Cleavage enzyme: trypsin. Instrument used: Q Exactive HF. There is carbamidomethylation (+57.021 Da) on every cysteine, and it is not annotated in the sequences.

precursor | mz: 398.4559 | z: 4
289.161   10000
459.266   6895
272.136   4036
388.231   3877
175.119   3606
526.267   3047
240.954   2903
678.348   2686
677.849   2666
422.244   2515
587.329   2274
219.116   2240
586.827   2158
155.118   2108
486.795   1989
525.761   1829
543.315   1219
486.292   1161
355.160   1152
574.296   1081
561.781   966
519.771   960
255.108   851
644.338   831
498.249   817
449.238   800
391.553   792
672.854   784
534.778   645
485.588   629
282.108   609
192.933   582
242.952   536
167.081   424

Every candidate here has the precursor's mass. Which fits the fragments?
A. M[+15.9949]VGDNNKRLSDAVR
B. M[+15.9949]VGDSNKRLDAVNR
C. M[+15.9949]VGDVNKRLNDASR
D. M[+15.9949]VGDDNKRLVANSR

B, namely M[+15.9949]VGDSNKRLDAVNR. Match counts for b and y ions: 5 for A, 12 for B, 5 for C and 5 for D.

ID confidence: high, 99%
Fragment ions:
175.119 y(1)
219.116 a(2)
272.136 y(2)-NH3
289.161 y(2)
355.160 b(4)-CH4SO
388.231 y(3)
391.553 y(10)^3
422.244 y(7)^2
459.266 y(4)
486.292 y(8)^2
543.315 y(9)^2
574.296 y(5)
586.827 y(10)^2
587.329 y(10)^2+i
644.338 y(11)^2
672.854 y(12)^2